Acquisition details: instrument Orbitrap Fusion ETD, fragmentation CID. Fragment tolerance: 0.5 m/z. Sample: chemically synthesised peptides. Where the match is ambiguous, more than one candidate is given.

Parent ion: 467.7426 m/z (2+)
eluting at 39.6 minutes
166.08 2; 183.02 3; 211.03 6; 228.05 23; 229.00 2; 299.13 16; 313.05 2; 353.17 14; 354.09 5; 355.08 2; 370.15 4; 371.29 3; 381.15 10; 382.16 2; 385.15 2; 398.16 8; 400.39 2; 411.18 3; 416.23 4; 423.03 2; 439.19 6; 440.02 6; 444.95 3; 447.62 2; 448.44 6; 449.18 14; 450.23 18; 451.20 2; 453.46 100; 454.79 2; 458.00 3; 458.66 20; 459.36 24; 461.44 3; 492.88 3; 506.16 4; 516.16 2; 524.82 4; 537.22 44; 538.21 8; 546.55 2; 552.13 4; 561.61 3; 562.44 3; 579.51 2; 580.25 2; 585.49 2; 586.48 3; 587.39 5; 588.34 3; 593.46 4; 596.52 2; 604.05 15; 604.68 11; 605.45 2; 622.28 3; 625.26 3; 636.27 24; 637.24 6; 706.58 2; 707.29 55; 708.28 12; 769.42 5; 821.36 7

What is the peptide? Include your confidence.
LNAVSHFF
Estimated confidence: firm

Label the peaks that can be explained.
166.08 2 y1; 183.02 3 none; 211.03 6 b2-NH3; 228.05 23 b2; 229.00 2 none; 299.13 16 b3; 313.05 2 y2; 353.17 14 none; 354.09 5 none; 355.08 2 none; 370.15 4 none; 371.29 3 none; 381.15 10 b4-NH3; 382.16 2 b4-NH3 M+1; 385.15 2 none; 398.16 8 b4; 400.39 2 none; 411.18 3 y7++; 416.23 4 none; 423.03 2 none; 439.19 6 none; 440.02 6 none; 444.95 3 none; 447.62 2 none; 448.44 6 none; 449.18 14 none; 450.23 18 y3; 451.20 2 y3 M+1; 453.46 100 none; 454.79 2 none; 458.00 3 none; 458.66 20 precursor-H2O++; 459.36 24 none; 461.44 3 none; 492.88 3 none; 506.16 4 none; 516.16 2 none; 524.82 4 none; 537.22 44 y4; 538.21 8 y4 M+1; 546.55 2 none; 552.13 4 none; 561.61 3 none; 562.44 3 none; 579.51 2 none; 580.25 2 none; 585.49 2 none; 586.48 3 none; 587.39 5 none; 588.34 3 none; 593.46 4 none; 596.52 2 none; 604.05 15 none; 604.68 11 none; 605.45 2 none; 622.28 3 b6; 625.26 3 none; 636.27 24 y5; 637.24 6 y5 M+1; 706.58 2 none; 707.29 55 y6; 708.28 12 y6 M+1; 769.42 5 b7; 821.36 7 y7

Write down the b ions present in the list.
b2, b3, b4, b6 and b7.

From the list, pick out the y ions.
y1, y2, y3, y4, y5, y6 and y7.

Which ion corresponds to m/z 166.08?
That's y1 at m/z 166.08, in other words the last residue (F), charge 1+.